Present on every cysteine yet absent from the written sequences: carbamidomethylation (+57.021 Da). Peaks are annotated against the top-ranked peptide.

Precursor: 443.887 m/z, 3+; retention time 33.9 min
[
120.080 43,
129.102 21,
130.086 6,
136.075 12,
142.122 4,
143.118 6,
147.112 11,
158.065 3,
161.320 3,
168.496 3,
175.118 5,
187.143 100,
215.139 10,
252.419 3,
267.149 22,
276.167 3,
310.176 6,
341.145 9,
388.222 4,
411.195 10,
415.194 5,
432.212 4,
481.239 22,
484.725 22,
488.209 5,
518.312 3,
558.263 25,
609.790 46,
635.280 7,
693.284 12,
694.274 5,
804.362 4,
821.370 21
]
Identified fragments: y1 +K = 147.112; y2 +Y = 310.176; y4 +GN = 481.239; y6 +D(-h2o)D = 693.284; y7 +K = 821.370; y7++ = 411.195; y8++ +F = 484.725; y9++ +F = 558.263; b2 +TI = 215.139; y1-H2O = 129.102; y1-NH3 = 130.086; y7-NH3 = 804.362; a2 = 187.143; internal KD(-h2o)D = 341.145; immonium F = 120.080; immonium Y = 136.075
Peptide candidates:
- TIFFKD(-h2o)DGNYK (weak)
- TIFFKDD(-h2o)GNYK (weak)
The doubt is over which residue is modified.
Source protein: Green fluorescent protein (GFP, P42212)
Residues: 97-107
Measured neutral mass: 1328.639 Da

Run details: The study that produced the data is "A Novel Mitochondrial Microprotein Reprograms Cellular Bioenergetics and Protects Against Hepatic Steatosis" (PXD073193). The sample was sourced from Homo sapiens. The sample: extract: immunoprecipitate, in-gel tryptic digest. The digest was prepared with trypsin. Mass spectrometer Orbitrap Exploris 480, fragmentation HCD.